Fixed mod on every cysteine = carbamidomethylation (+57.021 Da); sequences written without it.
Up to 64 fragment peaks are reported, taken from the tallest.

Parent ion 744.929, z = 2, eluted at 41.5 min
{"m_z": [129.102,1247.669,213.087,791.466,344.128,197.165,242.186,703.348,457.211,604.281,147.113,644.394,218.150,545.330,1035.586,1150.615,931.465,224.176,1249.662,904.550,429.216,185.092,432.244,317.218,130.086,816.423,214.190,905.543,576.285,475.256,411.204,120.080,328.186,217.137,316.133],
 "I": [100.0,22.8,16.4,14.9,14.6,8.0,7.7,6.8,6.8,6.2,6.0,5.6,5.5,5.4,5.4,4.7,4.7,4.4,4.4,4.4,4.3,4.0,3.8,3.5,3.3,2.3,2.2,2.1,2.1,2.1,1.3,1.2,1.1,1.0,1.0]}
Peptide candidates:
1) KIPDMIFVIDVAK | 99%
Chemical formula: C70H117N15O18S
Calculated monoisotopic mass: 1487.8422 Da
From protein: Small ribosomal subunit protein uS2 (rpsB, P56009)
Precursor neutral mass: 1487.843 Da
Interpreted peaks: {"129.102": "y1-H2O", "1247.669": "y11", "791.466": "y7", "344.128": "internal PDM", "242.186": "b2", "703.348": "internal PDMIFV", "457.211": "internal IPDM", "604.281": "internal PDMIF", "147.113": "y1", "644.394": "y6", "218.150": "y2", "545.330": "y5", "1035.586": "y9", "1150.615": "y10", "224.176": "b2-H2O", "904.550": "y8", "432.244": "y4", "317.218": "y3", "130.086": "y1-NH3", "214.190": "a2", "475.256": "internal FVID", "120.080": "immonium F", "328.186": "internal VID"}

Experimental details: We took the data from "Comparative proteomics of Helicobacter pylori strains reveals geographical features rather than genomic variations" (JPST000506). Conditions of this sample: organism: Helicobacter pylori. Enzyme used for proteolysis: trypsin.